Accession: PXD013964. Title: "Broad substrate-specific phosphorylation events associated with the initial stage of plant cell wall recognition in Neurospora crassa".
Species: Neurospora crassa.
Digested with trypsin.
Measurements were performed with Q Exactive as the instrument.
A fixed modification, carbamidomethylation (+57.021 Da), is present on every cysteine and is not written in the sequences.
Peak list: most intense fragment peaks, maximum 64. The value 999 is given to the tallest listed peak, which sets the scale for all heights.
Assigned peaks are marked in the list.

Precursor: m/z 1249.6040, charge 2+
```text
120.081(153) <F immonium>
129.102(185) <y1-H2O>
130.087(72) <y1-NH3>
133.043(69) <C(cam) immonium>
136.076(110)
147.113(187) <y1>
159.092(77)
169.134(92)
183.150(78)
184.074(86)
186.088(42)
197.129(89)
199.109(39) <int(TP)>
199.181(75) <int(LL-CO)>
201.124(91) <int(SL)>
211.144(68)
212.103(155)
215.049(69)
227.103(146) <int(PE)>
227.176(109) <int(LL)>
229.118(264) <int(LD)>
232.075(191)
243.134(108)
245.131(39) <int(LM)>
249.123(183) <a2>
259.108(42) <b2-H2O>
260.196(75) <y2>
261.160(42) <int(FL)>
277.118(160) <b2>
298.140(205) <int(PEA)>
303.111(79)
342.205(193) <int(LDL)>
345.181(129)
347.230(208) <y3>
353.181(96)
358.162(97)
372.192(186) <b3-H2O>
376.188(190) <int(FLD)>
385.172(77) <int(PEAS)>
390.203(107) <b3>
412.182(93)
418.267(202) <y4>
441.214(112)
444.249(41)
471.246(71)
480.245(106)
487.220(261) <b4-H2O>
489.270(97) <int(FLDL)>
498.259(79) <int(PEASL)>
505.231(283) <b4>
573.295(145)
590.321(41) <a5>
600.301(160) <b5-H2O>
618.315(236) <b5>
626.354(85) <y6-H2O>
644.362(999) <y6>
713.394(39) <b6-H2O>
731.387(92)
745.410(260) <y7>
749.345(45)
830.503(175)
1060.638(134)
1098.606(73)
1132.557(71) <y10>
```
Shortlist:
  EFLDLLMASTNMNCLTPEASLK - 99%
PTMs: only the fixed ones; Molecular formula: C107H176N26O36S3; Explained intensity: 69%; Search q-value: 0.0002; Species: Neurospora crassa; Precursor neutral mass: 2497.193 Da; Stretches of unproven order: E1-F2, L6-M12, N13-L15, P17-E18